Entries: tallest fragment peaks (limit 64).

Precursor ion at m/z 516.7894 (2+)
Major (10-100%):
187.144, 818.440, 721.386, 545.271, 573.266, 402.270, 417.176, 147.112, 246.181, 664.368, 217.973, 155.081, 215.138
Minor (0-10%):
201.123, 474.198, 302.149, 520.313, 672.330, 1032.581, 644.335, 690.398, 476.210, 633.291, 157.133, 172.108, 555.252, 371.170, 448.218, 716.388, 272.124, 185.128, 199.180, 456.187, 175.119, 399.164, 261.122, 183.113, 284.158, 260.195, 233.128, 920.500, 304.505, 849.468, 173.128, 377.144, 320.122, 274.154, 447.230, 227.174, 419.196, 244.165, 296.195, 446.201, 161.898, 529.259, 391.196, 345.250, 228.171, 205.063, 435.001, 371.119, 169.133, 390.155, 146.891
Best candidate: TIPGFDGVVK [99%]
Modified residues: none | Explained intensity: 69% | Bond coverage: 7 of 9 | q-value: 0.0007 | Protein's organism: Homo sapiens | Neutral mass: 1031.564 Da | Peptide ends: one end was not made by the enzyme
Assigned peaks:
ion	m/z
y1	147.112
internal PG	155.081
a2	187.144
b2	215.138
y2-H2O	228.171
y2	246.181
internal DGV	272.124
internal PGF	302.149
internal GFD	320.122
y3	345.250
internal GFDG	377.144
y4	402.270
internal PGFD	417.176
internal PGFDG	474.198
internal PGFDGV	573.266
y6	664.368
y7	721.386
y8	818.440

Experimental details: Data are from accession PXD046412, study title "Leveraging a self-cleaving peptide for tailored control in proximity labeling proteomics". Sample species: Homo sapiens. Experimental condition: material: cells; extract: streptavidin pull-down of biotinylated proteins. The sample was digested using trypsin. Instrument = Q Exactive HF. Processing: isotope clusters collapsed and converted to charge 1; other peaks left as measured.